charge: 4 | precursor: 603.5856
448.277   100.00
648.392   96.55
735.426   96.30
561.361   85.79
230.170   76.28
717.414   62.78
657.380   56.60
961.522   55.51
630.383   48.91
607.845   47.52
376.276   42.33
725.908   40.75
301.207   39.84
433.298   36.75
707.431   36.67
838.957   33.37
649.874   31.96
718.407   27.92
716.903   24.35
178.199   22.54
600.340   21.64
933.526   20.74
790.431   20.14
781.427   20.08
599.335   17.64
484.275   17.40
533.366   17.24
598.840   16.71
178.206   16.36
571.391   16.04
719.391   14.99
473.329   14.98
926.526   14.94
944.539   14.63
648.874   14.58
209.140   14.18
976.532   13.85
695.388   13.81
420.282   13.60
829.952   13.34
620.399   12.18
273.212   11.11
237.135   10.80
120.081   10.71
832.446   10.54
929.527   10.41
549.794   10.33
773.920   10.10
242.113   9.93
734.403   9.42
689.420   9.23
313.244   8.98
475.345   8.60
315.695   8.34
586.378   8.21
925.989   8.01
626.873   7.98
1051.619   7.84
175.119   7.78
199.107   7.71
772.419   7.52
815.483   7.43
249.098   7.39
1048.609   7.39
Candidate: [TMT6plex]-AFLSSPEHVNRP[Oxidation]INGNGK[TMT6plex]
Assignment confidence: 0.75
What each peak is:
448.277 → b2+
648.392 → b4+
735.426 → b5+
561.361 → b3+
230.170 → whole tag
717.414 → b5-H2O+
657.380 → y10++
961.522 → b7+
630.383 → b4-H2O+
607.845 → y9++
376.276 → y1+
725.908 → y11++
301.207 → b1+
433.298 → y2+
707.431 → a5+
838.957 → y13++
718.407 → y5+
933.526 → a7+
790.431 → y12++
781.427 → y12-H2O++
484.275 → y11+++
533.366 → a3+
944.539 → y7+
209.140 → int HV-CO
420.282 → a2+
829.952 → y13-H2O++
620.399 → a4+
273.212 → a1+
237.135 → int HV
120.081 → immonium F
549.794 → b8++
734.403 → b11++
925.989 → y15++

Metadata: Derived from Mus musculus. Sample details: run type: fraction series; material: liver; genotype: Hlcs floxed; time: 24 h fasted; tmt mix: eGFP-injected control and iCre-injected Hlcs liver knockout; fraction: 10. Digest: trypsin. Mass spectrometer: Orbitrap Fusion Lumos. Fragmentation method: HCD.